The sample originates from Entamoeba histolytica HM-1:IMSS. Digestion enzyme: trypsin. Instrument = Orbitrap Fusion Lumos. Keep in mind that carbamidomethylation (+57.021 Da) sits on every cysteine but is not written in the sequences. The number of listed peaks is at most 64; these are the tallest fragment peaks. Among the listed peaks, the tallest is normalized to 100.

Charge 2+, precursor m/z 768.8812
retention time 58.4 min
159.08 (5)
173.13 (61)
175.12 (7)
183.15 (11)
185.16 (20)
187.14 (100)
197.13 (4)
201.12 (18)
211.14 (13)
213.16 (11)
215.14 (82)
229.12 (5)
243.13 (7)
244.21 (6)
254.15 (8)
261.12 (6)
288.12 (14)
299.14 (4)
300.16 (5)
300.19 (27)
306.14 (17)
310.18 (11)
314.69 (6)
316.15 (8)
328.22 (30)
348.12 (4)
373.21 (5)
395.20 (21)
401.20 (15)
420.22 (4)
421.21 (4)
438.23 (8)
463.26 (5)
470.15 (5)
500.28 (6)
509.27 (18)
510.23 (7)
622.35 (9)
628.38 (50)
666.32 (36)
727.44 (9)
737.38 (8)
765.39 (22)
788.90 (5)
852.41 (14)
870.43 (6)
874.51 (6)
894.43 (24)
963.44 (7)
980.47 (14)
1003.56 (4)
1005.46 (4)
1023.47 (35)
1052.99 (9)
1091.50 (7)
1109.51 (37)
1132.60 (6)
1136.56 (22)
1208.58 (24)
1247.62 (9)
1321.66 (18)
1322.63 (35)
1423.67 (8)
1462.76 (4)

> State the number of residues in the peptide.
14 residues long.

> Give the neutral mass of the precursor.
Applying (m/z − 1.00728) × 2 yields 1535.748 Da.

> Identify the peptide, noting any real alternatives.
ITGELEEVGVDYGR
Confidence: 99%
Next best: none

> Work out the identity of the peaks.
159.08 internal TG, 175.12 y1, 187.14 a2, 197.13 b2-H2O, 201.12 internal EV-CO, 215.14 b2, 229.12 internal EV, 243.13 internal EL, 254.15 b3-H2O, 288.12 internal TGE, 373.21 a4, 395.20 y3, 401.20 b4, 510.23 y4, 666.32 y6, 765.39 y7, 894.43 y8, 1005.46 y9-H2O, 1023.47 y9, 1136.56 y10, 1322.63 y12, 1423.67 y13
Likely also present: TILVEQDDIAQYK, charge 2, m/z 768.40; its peaks: 310.18 y2, 328.22 b3, 438.23 y3, 509.27 y4, 622.35 y5, 737.38 y6, 852.41 y7, 980.47 y8, 1109.51 y9, 1208.58 y10, 1321.66 y11